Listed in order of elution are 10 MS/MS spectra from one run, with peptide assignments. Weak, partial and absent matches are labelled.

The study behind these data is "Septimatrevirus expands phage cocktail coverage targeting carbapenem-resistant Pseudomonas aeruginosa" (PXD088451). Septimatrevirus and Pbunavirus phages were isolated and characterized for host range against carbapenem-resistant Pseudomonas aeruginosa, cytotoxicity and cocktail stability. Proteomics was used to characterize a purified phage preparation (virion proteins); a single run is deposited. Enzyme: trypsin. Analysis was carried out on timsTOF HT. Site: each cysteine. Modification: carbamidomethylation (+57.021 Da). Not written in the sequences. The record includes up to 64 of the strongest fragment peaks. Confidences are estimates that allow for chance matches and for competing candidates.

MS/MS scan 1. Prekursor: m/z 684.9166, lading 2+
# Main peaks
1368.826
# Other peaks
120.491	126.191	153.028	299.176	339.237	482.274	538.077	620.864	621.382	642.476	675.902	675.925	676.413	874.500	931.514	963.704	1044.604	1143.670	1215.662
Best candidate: KPVLGQLHHLAR (prob. 90%)
Modified residues: none; Calculated mass: 1367.8150 Da; Precursor error: +2.7 ppm; Measured neutral mass: 1367.819 Da
Assigned peaks: 874.500 [y7], 931.514 [y8], 1044.604 [y9], 1143.670 [y10], 620.864 [y11^2+], 675.902 [precursor-H2O^2+]

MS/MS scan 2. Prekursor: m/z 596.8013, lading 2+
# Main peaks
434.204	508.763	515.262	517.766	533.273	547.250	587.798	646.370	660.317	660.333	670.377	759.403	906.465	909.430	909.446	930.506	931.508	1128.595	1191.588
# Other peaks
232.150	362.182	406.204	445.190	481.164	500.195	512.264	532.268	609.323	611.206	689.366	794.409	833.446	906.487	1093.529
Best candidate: SAQFVIGEEGR (prob. 99%)
Modified residues: none; Calculated mass: 1191.5884 Da; Precursor error: -0.3 ppm; Measured neutral mass: 1191.588 Da
Assigned peaks: 547.250 [y5], 660.333 [y6], 759.403 [y7], 906.465 [y8], 517.766 [y9^2+], 434.204 [b4], 533.273 [b5], 508.763 [y9-H2O^2+], 515.262 [b5-H2O], 587.798 [precursor-H2O^2+]

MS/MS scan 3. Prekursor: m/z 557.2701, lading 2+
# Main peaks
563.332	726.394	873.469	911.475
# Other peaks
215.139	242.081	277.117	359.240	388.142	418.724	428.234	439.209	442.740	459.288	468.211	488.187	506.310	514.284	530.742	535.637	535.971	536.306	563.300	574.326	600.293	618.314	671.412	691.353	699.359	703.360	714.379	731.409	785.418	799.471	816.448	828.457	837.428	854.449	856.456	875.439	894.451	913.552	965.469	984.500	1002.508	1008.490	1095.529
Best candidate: DSGQYGFALR (prob. 99%)
Modified residues: none; Calculated mass: 1112.5251 Da; Precursor error: +0.5 ppm; Measured neutral mass: 1112.526 Da
Assigned peaks: 359.240 [y3], 506.310 [y4], 563.332 [y5], 726.394 [y6], 854.449 [y7], 911.475 [y8], 388.142 [b4], 837.428 [y7-NH3], 894.451 [y8-NH3], 242.081 [b3-H2O]

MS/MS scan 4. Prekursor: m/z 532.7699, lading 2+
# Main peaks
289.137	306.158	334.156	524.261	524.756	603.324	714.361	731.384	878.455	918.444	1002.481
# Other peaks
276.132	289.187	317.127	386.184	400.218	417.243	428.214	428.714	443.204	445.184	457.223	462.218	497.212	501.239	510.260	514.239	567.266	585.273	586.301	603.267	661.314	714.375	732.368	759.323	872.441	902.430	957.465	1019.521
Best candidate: WFQWQAAK (prob. 99%)
Modified residues: none; Calculated mass: 1063.5240 Da; Precursor error: +1.2 ppm; Measured neutral mass: 1063.525 Da
Assigned peaks: 289.187 [y3], 417.243 [y4], 603.324 [y5], 731.384 [y6], 878.455 [y7], 334.156 [b2], 462.218 [b3], 400.218 [y4-NH3], 586.301 [y5-NH3], 714.361 [y6-NH3], 445.184 [b3-NH3], 759.323 [b5-NH3], 306.158 [a2], 524.261 [precursor-NH3^2+], 386.184 [int(WQA)], 443.204 [int(QWQ)], 457.223 [int(WQAA)], 514.239 [int(QWQA)]

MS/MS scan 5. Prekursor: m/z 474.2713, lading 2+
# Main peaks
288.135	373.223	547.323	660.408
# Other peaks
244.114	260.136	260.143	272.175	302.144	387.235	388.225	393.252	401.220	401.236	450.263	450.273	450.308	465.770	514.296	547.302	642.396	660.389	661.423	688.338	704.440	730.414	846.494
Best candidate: WTLTTGLR (prob. 65%)
Measured neutral mass: 946.528 Da
Assigned peaks: 547.323 [y5], 660.408 [y6], 288.135 [b2], 401.220 [b3], 642.396 [y6-H2O], 260.136 [a2], 373.223 [a3]

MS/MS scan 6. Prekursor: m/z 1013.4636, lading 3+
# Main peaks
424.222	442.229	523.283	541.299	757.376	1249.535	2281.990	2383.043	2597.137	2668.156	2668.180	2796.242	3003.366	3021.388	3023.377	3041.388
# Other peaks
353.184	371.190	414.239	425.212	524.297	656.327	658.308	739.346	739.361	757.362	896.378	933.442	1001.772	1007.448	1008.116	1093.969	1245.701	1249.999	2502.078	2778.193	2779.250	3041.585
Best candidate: EIQAVDTPSYDEDSGFYEFEQLDGKR (prob. 60%)
Measured neutral mass: 3037.369 Da
Assigned peaks: 2281.990 [y19], 2383.043 [y20], 1249.535 [y21^2+], 2597.137 [y22], 2668.180 [y23], 2796.242 [y24], 371.190 [b3], 442.229 [b4], 541.299 [b5], 656.327 [b6], 757.376 [b7], 2778.193 [y24-H2O], 353.184 [b3-H2O], 424.222 [b4-H2O], 523.283 [b5-H2O], 739.361 [b7-H2O], 1007.448 [precursor-H2O^3+]

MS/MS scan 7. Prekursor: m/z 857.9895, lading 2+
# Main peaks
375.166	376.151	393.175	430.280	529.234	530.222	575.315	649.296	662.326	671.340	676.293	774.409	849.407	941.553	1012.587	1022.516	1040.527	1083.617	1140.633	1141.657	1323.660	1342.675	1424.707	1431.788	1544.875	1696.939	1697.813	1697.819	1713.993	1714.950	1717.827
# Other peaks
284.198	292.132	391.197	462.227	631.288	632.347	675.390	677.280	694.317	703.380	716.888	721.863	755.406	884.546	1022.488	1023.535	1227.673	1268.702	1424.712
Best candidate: VAIYGAGAAGNQLVAALR (prob. 99%)
Modified residues: none; Calculated mass: 1713.9526 Da; Precursor error: +6.9 ppm; Measured neutral mass: 1713.964 Da
Assigned peaks: 430.280 [y4], 884.546 [y8], 941.553 [y9], 1012.587 [y10], 1083.617 [y11], 1140.633 [y12], 1268.702 [y14], 1431.788 [y15], 1544.875 [y16], 284.198 [b3], 575.315 [b6], 632.347 [b7], 703.380 [b8], 774.409 [b9], 292.132 [int(YGA)]

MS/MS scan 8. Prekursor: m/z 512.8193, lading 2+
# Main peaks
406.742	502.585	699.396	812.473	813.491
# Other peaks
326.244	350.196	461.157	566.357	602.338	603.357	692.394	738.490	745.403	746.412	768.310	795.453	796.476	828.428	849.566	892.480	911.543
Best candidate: IVLPQIWR (prob. 98%)
Modified residues: none; Calculated mass: 1023.6229 Da; Precursor error: +1.1 ppm; Measured neutral mass: 1023.624 Da
Assigned peaks: 602.338 [y4], 699.396 [y5], 350.196 [y5^2+], 812.473 [y6], 406.742 [y6^2+], 911.543 [y7], 326.244 [b3], 795.453 [y6-NH3]

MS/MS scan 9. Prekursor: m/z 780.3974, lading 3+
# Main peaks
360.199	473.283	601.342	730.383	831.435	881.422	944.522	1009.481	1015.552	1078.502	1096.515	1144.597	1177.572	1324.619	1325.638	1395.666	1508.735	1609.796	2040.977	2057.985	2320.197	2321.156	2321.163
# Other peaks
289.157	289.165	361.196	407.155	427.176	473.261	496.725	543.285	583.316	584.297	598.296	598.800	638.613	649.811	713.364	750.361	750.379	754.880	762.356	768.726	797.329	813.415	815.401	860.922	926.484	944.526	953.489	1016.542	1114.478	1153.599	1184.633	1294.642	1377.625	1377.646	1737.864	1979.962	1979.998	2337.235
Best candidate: APLPGGEQMQSVEALTEQLANR (prob. 99%)
Modified residues: none; Calculated mass: 2338.1587 Da; Precursor error: +5.0 ppm; Measured neutral mass: 2338.170 Da
Assigned peaks: 289.165 [y2], 360.199 [y3], 473.283 [y4], 601.342 [y5], 730.383 [y6], 831.435 [y7], 944.522 [y8], 1015.552 [y9], 1144.597 [y10], 2057.985 [y19], 750.379 [b8], 881.422 [b9], 1009.481 [b10], 1096.515 [b11], 1324.619 [b13], 1395.666 [b14], 1508.735 [b15], 1609.796 [b16], 1979.962 [b19], 713.364 [y6-NH3], 813.415 [y7-H2O], 2040.977 [y19-NH3], 1078.502 [b11-H2O], 1177.572 [b12-H2O], 1377.646 [b14-H2O]

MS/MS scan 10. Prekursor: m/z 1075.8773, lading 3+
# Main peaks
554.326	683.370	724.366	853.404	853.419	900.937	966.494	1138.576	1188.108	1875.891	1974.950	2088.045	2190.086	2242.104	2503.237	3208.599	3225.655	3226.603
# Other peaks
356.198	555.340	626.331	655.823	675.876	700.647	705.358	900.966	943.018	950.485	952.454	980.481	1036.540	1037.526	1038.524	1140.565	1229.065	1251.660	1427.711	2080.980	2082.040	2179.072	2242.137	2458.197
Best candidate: VAGGVAVESLM(+15.99)NPSVNGNYVITALEYDLASR (prob. 90%)
Modified residues: oxidation on M11; Calculated mass: 3224.6023 Da; Precursor error: +2.4 ppm; Measured neutral mass: 3224.610 Da
Assigned peaks: 724.366 [y6], 853.404 [y7], 966.494 [y8], 1037.526 [y9], 1138.576 [y10], 1251.660 [y11], 626.331 [y11^2+], 675.876 [y12^2+], 2082.040 [y19], 554.326 [b7], 683.370 [b8], 1427.711 [b15], 1875.891 [b19], 1974.950 [b20], 2088.045 [b21], 2179.072 [y20-NH3], 2242.104 [b23-H2O]